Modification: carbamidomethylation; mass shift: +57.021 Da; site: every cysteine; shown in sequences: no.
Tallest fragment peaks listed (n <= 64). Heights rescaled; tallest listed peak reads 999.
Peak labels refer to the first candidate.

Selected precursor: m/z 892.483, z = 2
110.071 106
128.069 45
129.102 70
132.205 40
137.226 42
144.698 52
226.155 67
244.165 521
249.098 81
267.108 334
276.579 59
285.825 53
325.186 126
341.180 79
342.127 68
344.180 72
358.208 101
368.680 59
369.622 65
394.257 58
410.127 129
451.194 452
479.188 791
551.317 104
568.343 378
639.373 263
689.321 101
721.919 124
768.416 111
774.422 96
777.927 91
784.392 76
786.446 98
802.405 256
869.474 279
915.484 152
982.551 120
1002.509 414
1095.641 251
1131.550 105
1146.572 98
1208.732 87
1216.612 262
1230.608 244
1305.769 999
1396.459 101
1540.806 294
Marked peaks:
ion	m/z
y12	1305.77
b4	479.19
y2	244.17
a4	451.19
y5	568.34
int. EH	267.11
b14	1540.81
y8	869.47
y6	639.37
b11	1216.61
b7	802.41
y10	1095.64
b8	915.48
int. PLN	325.19
y13++	721.92
y9	982.55
y7	768.42
imm(H)	110.07
y5-NH3	551.32
b6	689.32
y3	358.21
y14++	786.45
y14-NH3++	777.93
y11	1208.73
int. EH-H2O	249.10
y3-NH3	341.18
b7-H2O	784.39
int. LTE	344.18
y1-H2O	129.10
b3	342.13
y2-H2O	226.16
Rank 1: PDEHPILLTEAPLNPK
Match probability: 99%
Formula: C81H130N20O25; Monoisotopic mass: 1782.9516 Da; Intensity explained: 81%; Species: Homo sapiens

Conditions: Sampled organism(s): Homo sapiens. The spectra were recorded with HCD fragmentation.